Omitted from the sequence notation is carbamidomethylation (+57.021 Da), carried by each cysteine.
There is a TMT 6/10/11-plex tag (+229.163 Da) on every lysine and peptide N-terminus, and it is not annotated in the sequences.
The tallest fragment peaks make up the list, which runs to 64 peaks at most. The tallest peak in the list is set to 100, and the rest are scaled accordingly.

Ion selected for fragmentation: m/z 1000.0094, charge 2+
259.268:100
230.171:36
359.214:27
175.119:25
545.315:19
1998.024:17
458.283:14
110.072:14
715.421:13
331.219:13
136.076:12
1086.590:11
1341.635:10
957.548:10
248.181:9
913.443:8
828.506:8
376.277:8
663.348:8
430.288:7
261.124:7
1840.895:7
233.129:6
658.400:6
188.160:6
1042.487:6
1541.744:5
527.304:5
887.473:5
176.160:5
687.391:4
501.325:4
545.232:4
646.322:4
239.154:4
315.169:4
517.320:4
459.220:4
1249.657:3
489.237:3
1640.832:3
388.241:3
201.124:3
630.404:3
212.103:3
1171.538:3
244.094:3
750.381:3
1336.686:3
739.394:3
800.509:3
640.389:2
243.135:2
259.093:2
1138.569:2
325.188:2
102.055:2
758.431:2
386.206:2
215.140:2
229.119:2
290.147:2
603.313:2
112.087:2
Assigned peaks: y1 +R 175.119, y2 +D 290.147, y5 +PYL 663.348, y6 +S 750.381, y7 +Y 913.443, y8 +E 1042.487, y9 +E 1171.538, y11 +GL 1341.635, y13 +SI 1541.744, y14 +V 1640.832, b1 +E 359.214, b2 +V 458.283, b3 +S 545.315, b4 +I 658.400, b5 +G 715.421, b6 +L 828.506, b7 +E 957.548, b8 +E 1086.590, b9 +Y 1249.657, b10 +S 1336.686, y3-NH3 386.206, y5-NH3 646.322, b3-H2O 527.304, b4-H2O 640.389, a1 331.219, a2 430.288, a3 517.320, a4 630.404, a6 800.509, int SI 201.124, int LE-CO 215.140, int LD 229.119, int PY-CO 233.129, int LE 243.135, int EE 259.093, int PY 261.124, int PYLD 489.237, Imm-E 102.055, Imm-R-NH3 112.087, Imm-Y 136.076, cleaved tag 230.171
ID: EVSIGLEEYSPYLDR
ID confidence: 90%
Mods: only the fixed ones
Elemental formula: C87[13C]4H140N19[15N]O30
Calculated mass: 1998.0149 Da
Precursor mass error: -5.3 ppm
Matched intensity: 59%
Cleavages seen: 12 of 14
Taxon: Bacillus subtilis
Stretches of unproven order: P11-L13

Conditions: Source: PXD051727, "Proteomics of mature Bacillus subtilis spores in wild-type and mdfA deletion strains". The sample was sourced from Bacillus subtilis PY79. Sample conditions: strain: PY79; material: mature spores; extract: high pH reversed-phase peptide fraction; fraction: 2. Digestion protease: trypsin. Note that the instrument was Orbitrap Fusion.